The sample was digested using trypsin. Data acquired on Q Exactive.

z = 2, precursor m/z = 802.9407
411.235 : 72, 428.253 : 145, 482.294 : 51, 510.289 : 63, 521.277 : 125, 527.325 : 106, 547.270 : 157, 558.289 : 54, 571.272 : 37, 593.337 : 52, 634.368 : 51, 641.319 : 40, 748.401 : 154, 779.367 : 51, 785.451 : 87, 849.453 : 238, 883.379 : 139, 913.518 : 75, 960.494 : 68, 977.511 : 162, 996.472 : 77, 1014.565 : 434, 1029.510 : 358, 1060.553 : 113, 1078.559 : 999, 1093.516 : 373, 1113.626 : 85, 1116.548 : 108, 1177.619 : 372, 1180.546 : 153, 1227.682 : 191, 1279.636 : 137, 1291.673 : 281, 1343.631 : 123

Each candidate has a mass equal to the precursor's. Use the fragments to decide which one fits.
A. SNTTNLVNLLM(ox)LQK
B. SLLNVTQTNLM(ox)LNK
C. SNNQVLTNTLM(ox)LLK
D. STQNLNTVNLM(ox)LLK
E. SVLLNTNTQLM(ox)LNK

Candidate B. Matched b and y ions: 0 for A, 10 for B, 0 for C, 0 for D and 5 for E.

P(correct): 99%
Explained peaks: b4 428.253; b5-NH3 510.289; y4 521.277; b5 527.325; y5 634.368; y6 748.401; y7-CH4SO 785.451; y7 849.453; y8-CH4SO 913.518; y8-NH3 960.494; y8 977.511; y9-CH4SO 1014.565; y9-H2O 1060.553; y9 1078.559; y10-CH4SO 1113.626; y10 1177.619; y11 1291.673